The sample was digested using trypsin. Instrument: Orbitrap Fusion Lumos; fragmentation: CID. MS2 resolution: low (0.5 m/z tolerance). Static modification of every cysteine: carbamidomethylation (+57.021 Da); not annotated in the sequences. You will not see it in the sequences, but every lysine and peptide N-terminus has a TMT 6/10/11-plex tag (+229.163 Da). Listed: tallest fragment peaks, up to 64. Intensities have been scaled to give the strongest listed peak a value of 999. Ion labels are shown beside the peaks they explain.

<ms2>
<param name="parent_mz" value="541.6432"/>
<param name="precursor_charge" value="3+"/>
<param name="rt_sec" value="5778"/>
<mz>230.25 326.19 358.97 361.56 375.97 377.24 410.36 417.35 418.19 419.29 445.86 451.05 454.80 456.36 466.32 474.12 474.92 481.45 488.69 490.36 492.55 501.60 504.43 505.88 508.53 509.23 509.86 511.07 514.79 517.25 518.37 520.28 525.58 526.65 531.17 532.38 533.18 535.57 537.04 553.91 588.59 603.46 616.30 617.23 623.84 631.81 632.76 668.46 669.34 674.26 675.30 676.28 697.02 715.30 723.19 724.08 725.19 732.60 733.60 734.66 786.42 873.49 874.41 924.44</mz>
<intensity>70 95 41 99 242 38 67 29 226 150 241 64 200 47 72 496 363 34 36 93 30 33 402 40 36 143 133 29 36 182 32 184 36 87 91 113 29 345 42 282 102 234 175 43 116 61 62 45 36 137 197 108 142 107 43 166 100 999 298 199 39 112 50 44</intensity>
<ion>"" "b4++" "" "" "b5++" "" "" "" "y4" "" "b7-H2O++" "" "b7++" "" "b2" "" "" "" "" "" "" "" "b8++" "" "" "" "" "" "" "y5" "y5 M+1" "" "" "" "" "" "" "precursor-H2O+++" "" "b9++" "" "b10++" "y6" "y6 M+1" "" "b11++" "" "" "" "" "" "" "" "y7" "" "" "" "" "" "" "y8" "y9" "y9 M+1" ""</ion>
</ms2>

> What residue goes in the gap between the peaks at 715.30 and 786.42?
The residue matching the gap of 71.12 is alanine (A), residue mass 71.04.

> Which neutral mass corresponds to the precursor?
Neutral mass = 3 × (m/z − 1.00728) = 1621.908 Da.

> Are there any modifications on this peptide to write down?
No modification to report.

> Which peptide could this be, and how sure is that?
VHQGVSAVVVGADR (firm, 99%)